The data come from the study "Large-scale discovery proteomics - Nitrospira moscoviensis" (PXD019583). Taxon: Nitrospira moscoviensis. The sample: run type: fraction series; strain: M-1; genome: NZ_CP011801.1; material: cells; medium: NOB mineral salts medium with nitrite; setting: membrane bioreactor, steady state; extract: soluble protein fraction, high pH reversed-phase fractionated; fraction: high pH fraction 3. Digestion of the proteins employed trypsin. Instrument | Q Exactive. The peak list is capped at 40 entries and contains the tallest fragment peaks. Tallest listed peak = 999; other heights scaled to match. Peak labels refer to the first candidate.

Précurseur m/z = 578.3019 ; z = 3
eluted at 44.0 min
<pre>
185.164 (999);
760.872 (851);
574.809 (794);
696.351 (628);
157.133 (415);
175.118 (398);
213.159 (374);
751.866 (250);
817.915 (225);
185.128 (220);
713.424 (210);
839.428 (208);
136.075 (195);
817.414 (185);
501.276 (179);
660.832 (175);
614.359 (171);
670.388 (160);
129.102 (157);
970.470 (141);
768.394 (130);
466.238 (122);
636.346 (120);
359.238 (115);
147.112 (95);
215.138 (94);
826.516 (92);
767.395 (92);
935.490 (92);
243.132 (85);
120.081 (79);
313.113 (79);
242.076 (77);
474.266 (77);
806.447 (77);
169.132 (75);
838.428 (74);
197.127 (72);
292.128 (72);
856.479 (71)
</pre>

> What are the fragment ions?
y1+ +R = 175.118, y3+ +YQ = 466.238, y5+ +AV = 636.346, y7+ +GL = 806.447, y8+ +E = 935.490, y10++ +GR = 574.809, y12++ +GD = 660.832, y13++ +A = 696.351, y14++ +E = 760.872, y15++ +L = 817.414, b2+ +VL = 213.159, y14-H2O++ = 751.866, a2+ = 185.164, int LA-CO = 157.133, int LA = 185.128, int LE-CO = 215.138, int LE = 243.132, int YQ = 292.128, immonium Y = 136.075, y15++ iso1 = 817.915

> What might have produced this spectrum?
VLEAGDGREGLAVYQR
Match confidence: 99%

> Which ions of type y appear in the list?
y1, y3, y5, y7, y8, y10, y12, y13, y14 and y15.

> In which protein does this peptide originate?
Response regulator, CheY like (NITMOv2_2436, A0A0K2GDA1), residues 28 to 43.